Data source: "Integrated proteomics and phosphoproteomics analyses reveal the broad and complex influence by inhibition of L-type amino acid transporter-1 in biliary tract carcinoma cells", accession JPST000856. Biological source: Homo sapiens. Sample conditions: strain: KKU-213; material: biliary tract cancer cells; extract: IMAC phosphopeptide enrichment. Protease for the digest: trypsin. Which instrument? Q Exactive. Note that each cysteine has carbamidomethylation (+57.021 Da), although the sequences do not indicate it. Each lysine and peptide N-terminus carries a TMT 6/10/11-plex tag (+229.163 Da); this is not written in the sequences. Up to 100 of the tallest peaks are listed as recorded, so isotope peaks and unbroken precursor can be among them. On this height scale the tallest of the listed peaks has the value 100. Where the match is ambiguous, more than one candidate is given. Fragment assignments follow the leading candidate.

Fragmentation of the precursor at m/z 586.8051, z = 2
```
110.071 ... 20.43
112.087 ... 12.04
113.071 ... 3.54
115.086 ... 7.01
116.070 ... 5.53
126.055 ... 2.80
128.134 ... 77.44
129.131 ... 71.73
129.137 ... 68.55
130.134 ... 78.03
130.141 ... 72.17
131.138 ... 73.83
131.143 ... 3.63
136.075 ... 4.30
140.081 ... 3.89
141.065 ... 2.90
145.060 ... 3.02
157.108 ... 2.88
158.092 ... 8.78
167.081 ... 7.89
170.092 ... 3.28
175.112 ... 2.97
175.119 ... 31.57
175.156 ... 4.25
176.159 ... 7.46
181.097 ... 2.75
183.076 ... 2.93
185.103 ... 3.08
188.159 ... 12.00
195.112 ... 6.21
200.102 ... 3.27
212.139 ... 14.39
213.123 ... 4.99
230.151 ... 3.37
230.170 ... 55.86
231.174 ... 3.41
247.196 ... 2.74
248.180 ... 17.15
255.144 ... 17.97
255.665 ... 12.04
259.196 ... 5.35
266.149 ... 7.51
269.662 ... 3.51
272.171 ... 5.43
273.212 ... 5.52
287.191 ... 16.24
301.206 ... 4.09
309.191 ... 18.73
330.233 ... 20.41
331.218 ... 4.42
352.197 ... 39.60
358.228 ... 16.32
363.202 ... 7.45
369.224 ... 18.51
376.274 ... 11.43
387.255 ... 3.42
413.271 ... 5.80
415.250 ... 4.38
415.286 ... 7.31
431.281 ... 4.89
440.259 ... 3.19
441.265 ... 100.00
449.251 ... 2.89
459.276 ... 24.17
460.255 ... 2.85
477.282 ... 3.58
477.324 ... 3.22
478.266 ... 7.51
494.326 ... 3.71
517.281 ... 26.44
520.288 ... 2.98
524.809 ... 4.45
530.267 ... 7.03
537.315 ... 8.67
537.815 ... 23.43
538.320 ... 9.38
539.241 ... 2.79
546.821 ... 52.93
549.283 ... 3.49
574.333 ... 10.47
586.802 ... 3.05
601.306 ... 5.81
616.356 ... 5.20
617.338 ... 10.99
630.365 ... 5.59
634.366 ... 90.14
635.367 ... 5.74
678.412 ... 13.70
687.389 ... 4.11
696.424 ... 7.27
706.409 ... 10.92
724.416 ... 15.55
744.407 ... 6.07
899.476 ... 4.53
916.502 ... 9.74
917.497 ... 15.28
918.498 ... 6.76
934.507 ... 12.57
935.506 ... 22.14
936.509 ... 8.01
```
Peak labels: 175.119 [y1 +R]; 272.171 [y2 +P]; 369.224 [y3 +P]; 440.259 [y4 +A]; 537.315 [y5 +P]; 634.366 [y6 +P]; 287.191 [b1 +G]; 358.228 [b2 +A]; 539.241 [b3 +T[Phospho]]; 157.108 [y1-H2O]; 158.092 [y1-NH3]; 255.144 [y2-NH3]; 352.197 [y3-NH3]; 520.288 [y5-NH3]; 617.338 [y6-NH3]; 441.265 [b3-H3PO4]; 706.409 [b6-H3PO4]; 259.196 [a1]; 330.233 [a2]; 537.815 [prec-H3PO4^2]; 586.802 [prec^2]; 195.112 [internal PP]; 266.149 [internal PPA]; 363.202 [internal PPAP]; 460.255 [internal PPAPP]; 112.087 [R-NH3 immonium]; 230.170 [intact tag]; 128.134 [reporter]; 129.131 [reporter]; 129.137 [reporter]; 130.134 [reporter]; 130.141 [reporter]; 131.138 [reporter]; 131.143 [reporter]; 231.174 [intact tag+i]; 538.320 [prec-H3PO4^2+i]; 635.367 [y6+i]
Potential peptides: {"GAT[Phospho]PPAPPR": "very strong, 99%"}
Molecular formula: C46[13C]4H83N13[15N]O16P
Theoretical neutral mass: 1171.5954 Da
Error: +0.2 ppm
Explained intensity: 66%
Protein: Sterile alpha motif domain-containing protein 1 (SAMD1, Q6SPF0)
Location: 105-113
Neutral mass: 1171.596 Da
Stretches of unproven order: none